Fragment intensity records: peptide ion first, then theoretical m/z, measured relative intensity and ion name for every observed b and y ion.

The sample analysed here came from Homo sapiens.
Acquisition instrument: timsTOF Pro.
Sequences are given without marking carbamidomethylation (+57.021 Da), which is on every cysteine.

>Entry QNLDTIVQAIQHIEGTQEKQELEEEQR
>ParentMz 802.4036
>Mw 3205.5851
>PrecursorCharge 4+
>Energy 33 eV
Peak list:
356.193 0.67 <b3>
471.220 0.30 <b4>
530.749 0.72 <y8^2+>
572.267 0.34 <b5>
690.305 0.19 <y5>
737.904 0.57 <b13^2+>
784.420 0.40 <b7>
802.382 0.44 <y13^2+>
802.426 0.21 <b14^2+>
803.389 1.00 <y6>
866.903 0.26 <y14^2+>
923.445 0.43 <y15^2+>
932.432 0.61 <y7>
983.516 0.40 <b9>
991.974 0.60 <y16^2+>
1056.004 0.29 <y17^2+>
1060.491 0.26 <y8>
1148.064 0.53 <y19^2+>
//

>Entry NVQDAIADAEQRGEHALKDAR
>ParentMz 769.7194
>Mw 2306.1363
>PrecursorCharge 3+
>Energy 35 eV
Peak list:
214.119 0.68 <b2>
246.156 0.54 <y2>
342.177 0.57 <b3>
457.204 0.53 <b4>
528.241 0.66 <b5>
576.815 0.61 <y10^2+>
602.362 0.61 <y5>
640.845 0.74 <y11^2+>
641.325 0.55 <b6>
656.318 0.34 <b12^2+>
673.399 0.39 <y6>
705.366 0.53 <y12^2+>
712.362 0.07 <b7>
740.884 0.88 <y13^2+>
749.350 0.55 <b14^2+>
798.398 0.45 <y14^2+>
810.458 0.26 <y7>
827.389 0.22 <b8>
833.916 0.55 <y15^2+>
890.458 1.00 <y16^2+>
925.977 0.46 <y17^2+>
983.490 0.63 <y18^2+>
1031.501 0.35 <b19^2+>
1047.520 0.47 <y19^2+>
//

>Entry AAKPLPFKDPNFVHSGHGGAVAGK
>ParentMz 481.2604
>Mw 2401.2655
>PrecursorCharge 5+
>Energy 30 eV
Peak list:
275.171 0.94 <y3>
374.240 0.63 <y4>
481.313 0.76 <b5>
489.249 0.83 <y11^2+>
559.320 0.76 <y7>
612.318 0.63 <y13^2+>
696.379 0.65 <y8>
775.379 0.49 <y16^2+>
840.432 1.00 <y10>
977.491 0.41 <y11>
979.505 0.52 <b19^2+>
1223.628 0.51 <y13>
//

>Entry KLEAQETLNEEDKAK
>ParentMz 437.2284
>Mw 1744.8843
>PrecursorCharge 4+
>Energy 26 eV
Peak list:
346.245 0.53 <y3>
371.229 0.51 <b3>
417.204 0.75 <y7^2+>
442.266 0.75 <b4>
461.272 0.55 <y4>
473.746 0.94 <y8^2+>
524.269 1.00 <y9^2+>
570.325 0.38 <b5>
590.314 0.57 <y5>
652.820 0.57 <y11^2+>
719.357 0.58 <y6>
833.400 0.57 <y7>
946.484 0.88 <y8>
1047.532 0.18 <y9>
//

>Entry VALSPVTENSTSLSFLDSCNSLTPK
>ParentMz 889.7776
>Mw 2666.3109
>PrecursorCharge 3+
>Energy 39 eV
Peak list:
244.166 0.80 <y2>
345.213 0.68 <y3>
371.229 0.74 <b4>
410.205 0.97 <y7^2+>
468.282 0.53 <b5>
545.329 0.80 <y5>
567.350 1.00 <b6>
659.372 0.79 <y6>
668.398 0.47 <b7>
684.827 0.59 <y12^2+>
797.440 0.56 <b8>
819.403 0.53 <y7>
835.409 0.47 <y15^2+>
906.435 0.38 <y8>
998.515 0.51 <b10>
1021.462 0.44 <y9>
1100.526 0.65 <y20^2+>
1134.546 0.50 <y10>
//

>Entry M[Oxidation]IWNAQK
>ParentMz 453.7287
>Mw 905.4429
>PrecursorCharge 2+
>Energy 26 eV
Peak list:
261.127 0.62 <b2>
275.171 0.75 <y2>
346.208 0.62 <y3>
447.206 0.76 <b3>
460.251 1.00 <y4>
561.249 0.71 <b4>
632.286 0.40 <b5>
646.331 0.91 <y5>
759.415 0.40 <y6>
//

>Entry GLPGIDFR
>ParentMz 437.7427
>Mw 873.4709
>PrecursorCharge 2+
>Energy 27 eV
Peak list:
268.166 0.21 <b3>
322.187 0.73 <y2>
437.214 0.58 <y3>
550.298 0.29 <y4>
607.320 1.00 <y5>
704.373 0.63 <y6>
//